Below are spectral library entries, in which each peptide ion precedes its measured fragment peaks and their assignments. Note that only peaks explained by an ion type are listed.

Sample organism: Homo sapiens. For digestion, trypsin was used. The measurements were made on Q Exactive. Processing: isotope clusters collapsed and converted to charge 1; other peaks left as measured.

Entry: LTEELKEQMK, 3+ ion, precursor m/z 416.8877
[102.055, 17.7] imm E
[104.053, 22.0] imm M
[129.103, 100.0] y1-H2O
[130.087, 41.9] y1-NH3
[147.113, 63.3] y1
[187.145, 40.7] a2
[197.129, 21.5] b2-H2O
[215.139, 24.1] b2
[278.152, 11.2] y2
[360.142, 16.9] internal TEE
[371.230, 9.2] internal ELK
[444.235, 17.0] y7-H2O(2+)
[517.239, 9.8] y4-H2O
[535.253, 20.7] y4
[663.348, 24.6] y5
[776.434, 24.8] y6
[905.475, 22.5] y7
[1016.507, 22.0] y8-H2O
[1135.564, 10.7] y9
P(correct): 99%